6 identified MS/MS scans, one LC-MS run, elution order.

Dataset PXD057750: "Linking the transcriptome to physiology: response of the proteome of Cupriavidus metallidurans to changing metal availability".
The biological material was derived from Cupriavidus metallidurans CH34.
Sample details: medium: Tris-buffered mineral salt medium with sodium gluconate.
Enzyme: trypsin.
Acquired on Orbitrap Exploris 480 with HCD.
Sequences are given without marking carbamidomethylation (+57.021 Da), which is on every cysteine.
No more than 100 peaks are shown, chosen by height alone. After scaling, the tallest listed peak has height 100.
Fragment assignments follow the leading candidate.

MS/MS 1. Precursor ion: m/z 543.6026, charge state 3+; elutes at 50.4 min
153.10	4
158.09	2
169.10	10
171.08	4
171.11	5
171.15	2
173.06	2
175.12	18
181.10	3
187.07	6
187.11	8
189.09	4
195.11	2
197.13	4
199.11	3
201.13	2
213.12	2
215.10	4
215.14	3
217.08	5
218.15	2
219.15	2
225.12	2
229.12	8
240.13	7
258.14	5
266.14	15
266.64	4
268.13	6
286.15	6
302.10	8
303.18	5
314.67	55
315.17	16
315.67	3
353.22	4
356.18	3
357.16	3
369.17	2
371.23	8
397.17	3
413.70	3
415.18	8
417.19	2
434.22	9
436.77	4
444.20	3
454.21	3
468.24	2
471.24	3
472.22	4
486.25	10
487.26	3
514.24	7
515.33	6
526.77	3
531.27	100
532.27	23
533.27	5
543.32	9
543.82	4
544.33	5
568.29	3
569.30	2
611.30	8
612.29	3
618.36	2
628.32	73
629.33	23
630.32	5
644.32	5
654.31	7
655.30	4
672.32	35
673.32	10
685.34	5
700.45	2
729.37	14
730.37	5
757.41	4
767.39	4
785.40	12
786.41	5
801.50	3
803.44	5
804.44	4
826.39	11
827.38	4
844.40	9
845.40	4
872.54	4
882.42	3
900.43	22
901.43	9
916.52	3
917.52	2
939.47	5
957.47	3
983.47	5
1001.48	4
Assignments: y1 +R at 175.12, y2 +Q at 303.18, y3 +M at 434.22, y4 +P at 531.27, y4 2+ at 266.14, y5 +P at 628.32, y5 2+ at 314.67, y6 +T at 729.37, y7 +D at 844.40, b2 +KE at 258.14, b3 +L at 371.23, b4 +D at 486.25, b6 +GE at 672.32, b7 +L at 785.40, b8 +D at 900.43, b9 +T at 1001.48, y1-NH3 at 158.09, y2-NH3 at 286.15, y3-NH3 at 417.19, y4-NH3 at 514.24, y5-NH3 at 611.30, y6-H2O 2+ at 356.18, y7-H2O at 826.39, y7-H2O 2+ at 413.70, y8-H2O at 939.47, b2-H2O at 240.13, b3-H2O at 353.22, b4-H2O at 468.24, b6-H2O at 654.31, b7-H2O at 767.39, b8-H2O at 882.42, b9-H2O at 983.47, a6 at 644.32, a7 at 757.41, int. TP-CO at 171.11, int. DG at 173.06, int. TP-H2O at 181.10, int. GE at 187.07, int. DT-CO at 189.09, int. PP at 195.11, int. TP at 199.11, int. DT at 217.08, int. LD at 229.12, int. DGE at 302.10, int. PMQ at 357.16, int. ELDG at 415.18, int. PPMQ at 454.21, y4 2+ M+1 at 266.64, y5 2+ M+1 at 315.17, y5 2+ M+2 at 315.67, b4 M+1 at 487.26, y4 M+1 at 532.27, y4 M+2 at 533.27, y5 M+1 at 629.33, y5 M+2 at 630.32, b6 M+1 at 673.32, y6 M+1 at 730.37, b7 M+1 at 786.41, y7-H2O M+1 at 827.38, y7 M+1 at 845.40, b8 M+1 at 901.43
Peptide matches:
* KELDGELDTPPMQR (high)
Modifications: none | Formula: C68H113N19O25S | Matched intensity: 82% | Order taken from the database: K1-E2, G5-E6

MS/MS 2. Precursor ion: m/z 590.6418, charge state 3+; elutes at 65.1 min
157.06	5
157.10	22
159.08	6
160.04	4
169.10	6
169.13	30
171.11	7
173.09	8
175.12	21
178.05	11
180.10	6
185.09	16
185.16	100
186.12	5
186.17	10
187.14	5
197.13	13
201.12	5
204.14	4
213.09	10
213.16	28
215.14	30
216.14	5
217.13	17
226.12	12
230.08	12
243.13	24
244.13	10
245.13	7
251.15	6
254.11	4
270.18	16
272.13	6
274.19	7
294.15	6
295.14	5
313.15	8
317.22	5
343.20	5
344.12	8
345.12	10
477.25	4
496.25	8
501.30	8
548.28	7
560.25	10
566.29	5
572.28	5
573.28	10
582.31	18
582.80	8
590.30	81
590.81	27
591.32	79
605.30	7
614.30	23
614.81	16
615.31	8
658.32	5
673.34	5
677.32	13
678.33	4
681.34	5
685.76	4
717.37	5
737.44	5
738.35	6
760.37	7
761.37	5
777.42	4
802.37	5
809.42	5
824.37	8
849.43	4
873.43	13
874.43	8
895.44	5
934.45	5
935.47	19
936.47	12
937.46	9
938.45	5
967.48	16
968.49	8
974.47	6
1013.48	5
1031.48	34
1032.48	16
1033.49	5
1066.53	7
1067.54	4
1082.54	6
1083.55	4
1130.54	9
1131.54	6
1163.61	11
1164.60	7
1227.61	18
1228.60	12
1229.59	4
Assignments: y2 +M(+15.99)K at 294.15, y4 +HE at 560.25, y5 +L at 673.34, y6 +E at 802.37, y7 +A at 873.43, y8 +T at 974.47, y9 +G at 1031.48, y10 +V at 1130.54, y11 +P at 1227.61, y11 2+ at 614.30, b2 +LV at 213.16, b3 +G at 270.18, y4-CH4SO at 496.25, y7-CH4SO at 809.42, y9-H2O at 1013.48, y11-CH4SO at 1163.61, y11-CH4SO 2+ at 582.31, y11-H2O 2+ at 605.30, a2 at 185.16, int. GVS-H2O at 226.12, int. GVS at 244.13, int. SSP-H2O at 254.11, int. SSP at 272.13, int. VGVS at 343.20, a2 M+1 at 186.17, y11 2+ M+1 at 614.81, y11 2+ M+2 at 615.31, y7 M+1 at 874.43, y9 M+1 at 1032.48, y9 M+2 at 1033.49, y10 M+1 at 1131.54, y11-CH4SO M+1 at 1164.60, y11 M+1 at 1228.60
Peptide matches:
* LVGVSSPVGTAELHEM(+15.99)K (high)
Modifications: oxidation on M16 | Formula: C76H128N20O26S | Matched intensity: 38% | Order taken from the database: L1-V2, V4-S6, H14-E15, M16-K17

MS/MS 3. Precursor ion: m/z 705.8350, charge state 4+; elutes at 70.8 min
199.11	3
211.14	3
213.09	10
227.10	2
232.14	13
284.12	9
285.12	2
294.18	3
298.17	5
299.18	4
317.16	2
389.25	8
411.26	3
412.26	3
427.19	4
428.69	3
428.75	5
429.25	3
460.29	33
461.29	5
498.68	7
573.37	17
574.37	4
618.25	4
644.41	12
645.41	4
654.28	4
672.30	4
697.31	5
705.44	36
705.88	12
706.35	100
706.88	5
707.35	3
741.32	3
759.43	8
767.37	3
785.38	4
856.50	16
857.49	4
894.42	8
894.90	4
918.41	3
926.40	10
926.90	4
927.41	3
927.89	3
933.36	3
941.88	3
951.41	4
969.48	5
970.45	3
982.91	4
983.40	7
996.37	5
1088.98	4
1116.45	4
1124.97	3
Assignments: y3 +TIR at 389.25, y4 +A at 460.29, y5 +I at 573.37, y6 +A at 644.41, y7 +D at 759.43, y8 +P at 856.50, y8 2+ at 428.75, b2 +LP at 211.14, b7 at 785.38, b9 +PS at 969.48, b18 2+ at 982.91, b20 2+ +PD at 1088.98, b7-H2O at 767.37, int. PE-CO at 199.11, int. DP at 213.09, int. PE at 227.10, int. PEG at 284.12, int. PEG M+1 at 285.12, y8 2+ M+1 at 429.25, y4 M+1 at 461.29, y6 M+1 at 645.41, b18 2+ M+1 at 983.40
Peptide matches:
* LPEGMKEPSPPM(+15.99)GHEDTDPDAIATIR (fairly high)
Modifications: oxidation on M12 | Formula: C119H190N32O43S2 | Matched intensity: 36% | Order taken from the database: L1-P2, E3-E7, P8-S9, P10-D18, T24-R26

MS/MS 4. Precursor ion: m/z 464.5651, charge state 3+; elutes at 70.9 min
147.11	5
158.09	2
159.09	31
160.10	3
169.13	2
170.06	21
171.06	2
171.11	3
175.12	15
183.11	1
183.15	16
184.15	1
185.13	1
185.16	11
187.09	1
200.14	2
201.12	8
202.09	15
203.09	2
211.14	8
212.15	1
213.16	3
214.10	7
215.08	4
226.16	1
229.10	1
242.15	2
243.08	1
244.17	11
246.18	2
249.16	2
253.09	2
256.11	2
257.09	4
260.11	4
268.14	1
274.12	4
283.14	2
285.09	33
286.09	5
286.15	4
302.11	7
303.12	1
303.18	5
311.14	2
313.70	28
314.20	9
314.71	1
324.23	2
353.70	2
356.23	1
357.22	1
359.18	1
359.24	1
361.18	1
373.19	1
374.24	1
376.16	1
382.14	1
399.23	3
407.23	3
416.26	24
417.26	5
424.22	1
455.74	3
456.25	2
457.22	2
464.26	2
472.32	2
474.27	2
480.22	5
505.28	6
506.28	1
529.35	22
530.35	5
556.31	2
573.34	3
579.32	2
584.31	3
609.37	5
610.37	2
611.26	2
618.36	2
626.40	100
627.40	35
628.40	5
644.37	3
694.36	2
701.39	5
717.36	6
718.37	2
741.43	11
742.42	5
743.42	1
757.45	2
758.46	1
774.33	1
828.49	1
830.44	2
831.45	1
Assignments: y1 +K at 147.11, y2 +V at 246.18, y3 +Q at 374.24, y4 +M at 505.28, y5 +L at 618.36, b4 at 480.22, b5 +M at 611.26, b6 +Y at 774.33, y3-H2O at 356.23, y3-NH3 at 357.22, a2 at 200.14, y4 M+1 at 506.28
Peptide matches:
* NIHDMYLMQVK (fairly high)
Modifications: none | Formula: C61H98N16O17S2 | Matched intensity: 5% | Order taken from the database: N1-D4
Probably co-isolated: RGEIGALDYLQR [z=3] - y1 at 175.12, y2 at 303.18, y3 at 416.26, y4 at 579.32, b6 at 584.31, y5 at 694.36

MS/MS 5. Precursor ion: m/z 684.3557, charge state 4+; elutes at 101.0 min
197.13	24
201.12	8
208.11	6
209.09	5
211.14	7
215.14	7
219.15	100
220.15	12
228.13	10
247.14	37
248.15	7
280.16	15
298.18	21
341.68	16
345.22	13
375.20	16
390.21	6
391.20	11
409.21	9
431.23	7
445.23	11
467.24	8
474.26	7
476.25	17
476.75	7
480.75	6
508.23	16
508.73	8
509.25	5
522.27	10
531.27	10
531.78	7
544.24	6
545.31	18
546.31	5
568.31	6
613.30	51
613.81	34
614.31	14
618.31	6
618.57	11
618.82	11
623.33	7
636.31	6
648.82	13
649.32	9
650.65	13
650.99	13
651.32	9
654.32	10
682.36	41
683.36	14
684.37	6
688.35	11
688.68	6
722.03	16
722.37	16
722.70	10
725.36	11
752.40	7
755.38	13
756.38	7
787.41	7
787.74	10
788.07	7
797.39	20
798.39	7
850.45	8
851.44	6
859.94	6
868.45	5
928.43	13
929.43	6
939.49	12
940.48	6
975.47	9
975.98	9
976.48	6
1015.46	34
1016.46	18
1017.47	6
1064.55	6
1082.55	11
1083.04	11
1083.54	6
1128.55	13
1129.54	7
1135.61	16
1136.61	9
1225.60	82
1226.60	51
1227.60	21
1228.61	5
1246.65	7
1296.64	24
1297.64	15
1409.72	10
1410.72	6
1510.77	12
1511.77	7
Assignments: y3 +GLR at 345.22, y4 +E at 474.26, y5 +A at 545.31, y6 +H at 682.36, y6 2+ at 341.68, y7 +D at 797.39, y8 +M at 928.43, y9 +S at 1015.46, y9 2+ at 508.23, y10 +L at 1128.55, y11 +P at 1225.60, y11 2+ at 613.30, y11 3+ at 409.21, y12 +A at 1296.64, y12 2+ at 648.82, y13 +L at 1409.72, y14 +T at 1510.77, y16 2+ +HA at 859.94, y19 2+ +SGS at 975.47, y19 3+ at 650.65, y20 3+ +L at 688.35, y21 2+ +T at 1082.55, y21 3+ at 722.03, y23 3+ +PV at 787.41, b2 +FV at 247.14, b3 +Q at 375.20, a2 at 219.15, int. PV at 197.13, int. VT at 201.12, int. PL at 211.14, int. TL at 215.14, int. VQ at 228.13, int. PVT-H2O at 280.16, int. PVT at 298.18, int. PLSMD at 544.24, a2 M+1 at 220.15, b2 M+1 at 248.15, y9 2+ M+1 at 508.73, y5 M+1 at 546.31, y11 2+ M+1 at 613.81, y11 2+ M+2 at 614.31, y12 2+ M+1 at 649.32, y19 3+ M+1 at 650.99, y19 3+ M+2 at 651.32, y6 M+1 at 683.36, y20 3+ M+1 at 688.68, y21 3+ M+1 at 722.37, y21 3+ M+2 at 722.70, y7 M+1 at 798.39, y8 M+1 at 929.43, y19 2+ M+1 at 975.98, y19 2+ M+2 at 976.48, y9 M+1 at 1016.46, y9 M+2 at 1017.47, y21 2+ M+1 at 1083.04, y21 2+ M+2 at 1083.54, y11 M+1 at 1226.60, y11 M+2 at 1227.60, y12 M+1 at 1297.64, y13 M+1 at 1410.72, y14 M+1 at 1511.77
Peptide matches:
* FVQPVTLSGSHATLAPLSMDHAEGLR (high)
Modifications: none | Formula: C120H192N34O37S | Matched intensity: 76% | Order taken from the database: F1-V2, P4-V5, S8-S10, H11-A12, G24-R26

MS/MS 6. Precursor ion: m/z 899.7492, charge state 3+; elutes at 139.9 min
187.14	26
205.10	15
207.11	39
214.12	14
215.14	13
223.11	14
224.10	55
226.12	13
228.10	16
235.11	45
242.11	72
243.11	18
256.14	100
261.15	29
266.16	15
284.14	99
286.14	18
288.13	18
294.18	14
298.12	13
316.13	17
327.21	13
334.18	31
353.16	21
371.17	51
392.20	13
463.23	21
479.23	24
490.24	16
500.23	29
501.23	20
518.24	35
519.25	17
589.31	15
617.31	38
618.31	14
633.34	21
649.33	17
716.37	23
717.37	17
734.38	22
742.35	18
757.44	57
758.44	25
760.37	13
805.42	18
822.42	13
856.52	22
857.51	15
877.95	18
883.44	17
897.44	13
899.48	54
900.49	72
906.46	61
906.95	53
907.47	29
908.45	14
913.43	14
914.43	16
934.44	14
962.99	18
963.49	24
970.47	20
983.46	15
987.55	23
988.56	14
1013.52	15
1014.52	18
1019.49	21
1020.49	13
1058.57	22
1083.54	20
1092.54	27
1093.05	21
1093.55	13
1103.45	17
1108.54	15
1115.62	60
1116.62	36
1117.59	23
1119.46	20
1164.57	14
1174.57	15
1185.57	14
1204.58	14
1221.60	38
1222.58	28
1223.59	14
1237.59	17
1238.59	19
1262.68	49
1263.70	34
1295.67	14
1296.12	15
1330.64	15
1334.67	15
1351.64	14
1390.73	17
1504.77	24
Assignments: y2 +NK at 261.15, y3 +M at 392.20, y4 +A at 463.23, y6 +GL at 633.34, y7 +T at 734.38, y8 +A at 805.42, y12 at 1164.57, y13 +G at 1221.60, y14 +L at 1334.67, b2 +EW at 316.13, b9 at 1103.45, y7-H2O at 716.37, y13-NH3 at 1204.58, b2-H2O at 298.12, a2 at 288.13, y7-H2O M+1 at 717.37
Peptide matches:
* EWMDQQGLDM(+15.99)LLGGTNSATGLAMNK (fairly high)
Modifications: oxidation on M10 | Formula: C112H181N31O40S3 | Matched intensity: 12% | Order taken from the database: E1-W2, M3-D9, M10-L11, G14-S17, G20-L21, N24-K25